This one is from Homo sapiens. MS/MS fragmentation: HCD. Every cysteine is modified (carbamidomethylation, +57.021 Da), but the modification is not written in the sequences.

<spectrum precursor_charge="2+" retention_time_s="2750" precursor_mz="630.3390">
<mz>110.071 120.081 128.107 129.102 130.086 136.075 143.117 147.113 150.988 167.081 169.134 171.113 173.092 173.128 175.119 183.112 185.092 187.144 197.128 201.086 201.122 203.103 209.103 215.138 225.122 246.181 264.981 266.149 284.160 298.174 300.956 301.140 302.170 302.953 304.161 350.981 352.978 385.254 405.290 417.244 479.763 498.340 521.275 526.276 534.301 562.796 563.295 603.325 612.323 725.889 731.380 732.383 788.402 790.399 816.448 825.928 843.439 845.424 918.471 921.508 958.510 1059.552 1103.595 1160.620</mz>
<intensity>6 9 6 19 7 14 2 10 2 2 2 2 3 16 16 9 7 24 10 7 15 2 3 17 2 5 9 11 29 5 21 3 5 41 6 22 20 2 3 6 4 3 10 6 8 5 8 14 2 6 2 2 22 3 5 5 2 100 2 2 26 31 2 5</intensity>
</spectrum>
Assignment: VTTLGGQWLER
Estimated confidence: 0.99
Could also be: -
Molecular formula: C56H90N16O17; Intensity explained: 57%; Protein: HEAT repeat-containing protein 5B (HEATR5B, Q9P2D3); Taxon: Homo sapiens; Measured neutral mass: 1258.663 Da; Order not fixed by the main ion series: none
Assignments: 143.12 is internal LG-CO, 171.11 is internal LG, 173.13 is a(2)+, 175.12 is y(1)+, 183.11 is b(2)-H2O+, 185.09 is internal TT-H2O, 187.14 is internal TL-CO, 197.13 is internal TL-H2O, 201.12 is b(2)+, 203.10 is internal TT, 215.14 is internal TL, 284.16 is b(3)-H2O+, 302.17 is b(3)+, 304.16 is y(2)+, 417.24 is y(3)+, 479.76 is y(8)++, 521.28 is y(9)-H2O++, 603.33 is y(4)+, 731.38 is y(5)+, 788.40 is y(6)+, 843.44 is b(8)+, 845.42 is y(7)+, 958.51 is y(8)+, 1059.55 is y(9)+, 1160.62 is y(10)+